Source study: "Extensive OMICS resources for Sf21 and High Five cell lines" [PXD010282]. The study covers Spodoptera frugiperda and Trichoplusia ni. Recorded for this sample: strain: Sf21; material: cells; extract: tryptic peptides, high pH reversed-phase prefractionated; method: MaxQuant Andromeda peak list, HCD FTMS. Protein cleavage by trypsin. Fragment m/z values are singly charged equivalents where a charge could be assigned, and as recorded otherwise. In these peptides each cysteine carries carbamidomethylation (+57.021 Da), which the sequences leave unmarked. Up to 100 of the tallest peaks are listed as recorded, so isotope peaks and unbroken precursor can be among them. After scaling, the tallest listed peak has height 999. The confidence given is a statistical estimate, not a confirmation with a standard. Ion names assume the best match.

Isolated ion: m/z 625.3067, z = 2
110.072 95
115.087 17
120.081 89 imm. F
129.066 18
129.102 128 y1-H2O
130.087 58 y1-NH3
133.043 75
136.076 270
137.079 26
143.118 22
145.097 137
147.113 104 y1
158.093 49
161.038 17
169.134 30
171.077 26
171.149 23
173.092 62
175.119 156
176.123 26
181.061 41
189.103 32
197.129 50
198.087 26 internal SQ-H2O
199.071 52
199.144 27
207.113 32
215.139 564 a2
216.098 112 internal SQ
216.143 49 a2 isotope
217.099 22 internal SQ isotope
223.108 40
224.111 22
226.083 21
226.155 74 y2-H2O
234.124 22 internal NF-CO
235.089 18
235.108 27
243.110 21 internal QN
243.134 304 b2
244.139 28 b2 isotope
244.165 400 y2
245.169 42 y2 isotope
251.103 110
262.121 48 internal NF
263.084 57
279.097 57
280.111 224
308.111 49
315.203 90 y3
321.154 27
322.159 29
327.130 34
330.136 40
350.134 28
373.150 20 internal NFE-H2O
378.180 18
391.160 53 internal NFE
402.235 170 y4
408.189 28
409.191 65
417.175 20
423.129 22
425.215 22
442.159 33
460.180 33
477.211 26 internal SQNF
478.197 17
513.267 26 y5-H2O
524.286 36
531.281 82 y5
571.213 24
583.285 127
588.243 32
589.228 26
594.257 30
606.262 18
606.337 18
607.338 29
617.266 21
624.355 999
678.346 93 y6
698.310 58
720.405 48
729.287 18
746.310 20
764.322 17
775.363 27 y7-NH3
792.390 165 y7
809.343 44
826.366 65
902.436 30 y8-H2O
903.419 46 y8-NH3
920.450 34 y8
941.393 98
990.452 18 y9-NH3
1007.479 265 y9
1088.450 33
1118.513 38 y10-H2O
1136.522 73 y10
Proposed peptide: IESQNFESAPK, probability 0.99
Elemental formula: C54H84N14O20 | Calculated monoisotopic mass: 1248.5986 Da | Error: +0.2 ppm | Intensity explained: 45% | Bonds covered: 10 of 10 | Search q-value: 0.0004 | Precursor neutral mass: 1248.599 Da | Residues whose order the peaks leave open: none